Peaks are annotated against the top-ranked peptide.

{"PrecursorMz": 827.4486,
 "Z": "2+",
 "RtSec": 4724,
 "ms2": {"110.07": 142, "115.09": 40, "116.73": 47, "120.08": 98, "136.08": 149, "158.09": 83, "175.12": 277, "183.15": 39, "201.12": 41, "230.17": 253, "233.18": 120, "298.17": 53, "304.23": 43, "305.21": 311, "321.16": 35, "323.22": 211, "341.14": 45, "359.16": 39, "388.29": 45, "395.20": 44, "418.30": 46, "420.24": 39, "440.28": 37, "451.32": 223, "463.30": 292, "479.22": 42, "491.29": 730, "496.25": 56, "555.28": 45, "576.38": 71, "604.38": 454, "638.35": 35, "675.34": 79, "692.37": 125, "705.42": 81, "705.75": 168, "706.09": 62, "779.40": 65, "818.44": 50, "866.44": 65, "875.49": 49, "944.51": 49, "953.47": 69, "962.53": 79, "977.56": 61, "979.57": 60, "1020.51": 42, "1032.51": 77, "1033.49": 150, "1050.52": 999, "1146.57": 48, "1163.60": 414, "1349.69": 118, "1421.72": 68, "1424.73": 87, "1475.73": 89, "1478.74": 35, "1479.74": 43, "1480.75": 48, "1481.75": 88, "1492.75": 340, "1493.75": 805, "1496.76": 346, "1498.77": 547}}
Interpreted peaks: [(175.12, "y1 +R"), (395.20, "y3 +GY"), (496.25, "y4 +T"), (692.37, "y6 +PV"), (779.40, "y7 +S"), (866.44, "y8 +S"), (953.47, "y9 +S"), (1050.52, "y10 +P"), (1163.60, "y11 +L"), (491.29, "b1 +[+304.2071]-W"), (604.38, "b2 +L"), (875.49, "b5 +PSS"), (962.53, "b6 +S"), (158.09, "y1-NH3"), (321.16, "y2-NH3"), (479.22, "y4-NH3"), (675.34, "y6-NH3"), (1032.51, "y10-H2O"), (1033.49, "y10-NH3"), (1146.57, "y11-NH3"), (944.51, "b6-H2O"), (463.30, "a1"), (576.38, "a2"), (818.44, "p-H2O++"), (201.12, "int. VT"), (298.17, "int. LPS"), (359.16, "int. PSSS"), (555.28, "int. PSSSPV"), (136.08, "imm Y"), (305.21, "tag ion")]
Best hit: [+304.2071]-WLPSSSPVTGYR
Conf.: 99%
Modified residues: a TMTpro tag on the N-terminus | Error: -1.2 ppm | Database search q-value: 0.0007 | Protein match: Fibronectin (FN1, P02751) | Organism: Homo sapiens | Observed mass: 1652.883 Da

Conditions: Source organism: Homo sapiens. Digestion was done with trypsin. Acquired on Orbitrap Exploris 480 with HCD.